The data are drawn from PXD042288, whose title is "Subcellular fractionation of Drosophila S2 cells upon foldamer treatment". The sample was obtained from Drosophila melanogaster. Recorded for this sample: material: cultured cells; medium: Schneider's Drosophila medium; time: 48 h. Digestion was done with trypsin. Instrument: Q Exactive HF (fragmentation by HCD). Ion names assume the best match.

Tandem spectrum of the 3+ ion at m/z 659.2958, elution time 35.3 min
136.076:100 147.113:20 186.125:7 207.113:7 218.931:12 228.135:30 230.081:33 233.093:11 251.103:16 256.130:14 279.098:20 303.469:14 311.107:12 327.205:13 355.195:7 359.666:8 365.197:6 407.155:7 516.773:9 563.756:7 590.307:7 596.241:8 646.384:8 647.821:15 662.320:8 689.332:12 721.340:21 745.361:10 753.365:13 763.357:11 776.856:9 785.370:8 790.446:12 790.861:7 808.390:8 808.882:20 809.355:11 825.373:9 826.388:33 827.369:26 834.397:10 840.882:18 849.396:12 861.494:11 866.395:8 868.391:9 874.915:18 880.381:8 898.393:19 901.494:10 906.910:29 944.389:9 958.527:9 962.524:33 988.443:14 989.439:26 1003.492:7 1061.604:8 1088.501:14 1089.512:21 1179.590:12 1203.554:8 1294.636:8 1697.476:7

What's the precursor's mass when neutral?
In daltons, 1974.866, from (m/z − 1.00728) × 3.

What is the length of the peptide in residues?
Length: 15 residues.

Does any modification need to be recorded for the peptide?
Yes, as follows: oxidation on M5.

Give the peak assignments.
147.113 is y1, 646.384 is y5, 516.773 is y8(2+), 1179.590 is y9, 590.307 is y9(2+), 1294.636 is y10, 647.821 is y10(2+), 721.340 is y11(2+), 785.370 is y12(2+), 849.396 is y13(2+), 906.910 is y14(2+), 279.098 is b2, 407.155 is b3, 753.365 is y12-CH4SO(2+), 776.856 is y12-NH3(2+), 840.882 is y13-NH3(2+), 874.915 is y14-CH4SO(2+), 898.393 is y14-NH3(2+), 251.103 is a2, 988.443 is precursor(2+), 136.076 is immonium Y

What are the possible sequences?
YDQQM(ox)DFQEERETLK [firm]

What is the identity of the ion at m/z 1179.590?
You are looking at y9 at m/z 1179.590, which corresponds to the last 9 residues (FQEERETLK), charge 1+.